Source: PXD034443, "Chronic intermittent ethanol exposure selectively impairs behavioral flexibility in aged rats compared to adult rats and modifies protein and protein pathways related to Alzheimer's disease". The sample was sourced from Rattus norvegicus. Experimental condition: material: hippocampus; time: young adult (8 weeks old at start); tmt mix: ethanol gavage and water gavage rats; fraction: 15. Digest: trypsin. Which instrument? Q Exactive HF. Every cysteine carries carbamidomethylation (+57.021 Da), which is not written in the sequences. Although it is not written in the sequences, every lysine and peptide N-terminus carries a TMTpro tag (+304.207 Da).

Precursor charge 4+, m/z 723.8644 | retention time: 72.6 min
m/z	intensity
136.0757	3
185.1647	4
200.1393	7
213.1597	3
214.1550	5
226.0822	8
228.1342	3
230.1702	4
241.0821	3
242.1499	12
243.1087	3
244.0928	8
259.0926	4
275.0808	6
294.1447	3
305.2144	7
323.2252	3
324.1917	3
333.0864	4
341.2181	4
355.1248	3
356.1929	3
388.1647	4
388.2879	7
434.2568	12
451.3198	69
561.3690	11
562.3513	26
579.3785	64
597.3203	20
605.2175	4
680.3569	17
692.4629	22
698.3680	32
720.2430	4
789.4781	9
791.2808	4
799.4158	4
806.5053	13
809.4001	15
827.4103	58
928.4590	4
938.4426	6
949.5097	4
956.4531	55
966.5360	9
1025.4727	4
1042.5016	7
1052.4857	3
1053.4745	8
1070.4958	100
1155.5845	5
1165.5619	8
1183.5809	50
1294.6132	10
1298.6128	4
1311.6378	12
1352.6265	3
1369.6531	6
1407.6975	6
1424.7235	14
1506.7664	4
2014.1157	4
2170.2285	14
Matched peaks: 136.0757: Imm-Y, 185.1647: int LV-CO, 200.1393: int NI-CO, 213.1597: int LV, 214.1550: int IQ-CO, 226.0822: int EN-H2O, 228.1342: int NI, 241.0821: int EE-H2O, 242.1499: int IQ, 244.0928: int EN, 259.0926: int EE, 275.0808: int CN, 305.2144: whole tag, 333.0864: int DGC, 341.2181: int QLV, 356.1929: int NIQ, 388.1647: int CNL, 434.2568: b1, 451.3198: y1, 561.3690: y2-H2O, 562.3513: y2-NH3, 579.3785: y2, 597.3203: b2, 680.3569: b3-H2O, 692.4629: y3, 698.3680: b3, 789.4781: y4-NH3, 799.4158: a4, 806.5053: y4, 809.4001: b4-H2O, 827.4103: b4, 928.4590: a5, 938.4426: b5-H2O, 949.5097: y5-NH3, 956.4531: b5, 966.5360: y5, 1042.5016: a6, 1052.4857: b6-H2O, 1053.4745: b6-NH3, 1070.4958: b6, 1155.5845: a7, 1165.5619: b7-H2O, 1183.5809: b7, 1294.6132: b8-NH3, 1298.6128: y8, 1311.6378: b8, 1352.6265: y9-NH3, 1369.6531: y9, 1407.6975: b9-NH3, 1424.7235: b9, 1506.7664: b10-NH3
Peptide call: EYTEENIQLVADGCCNLQK
Probability: 98%
Other candidates: n/a
Elemental formula: C110[13C]14H200N28[15N]4O42S2 | Theoretical neutral mass: 2891.4290 Da | Mass error: -0.2 ppm | Matched intensity: 93% | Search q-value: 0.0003 | Protein's organism: Rattus norvegicus | Measured neutral mass: 2891.428 Da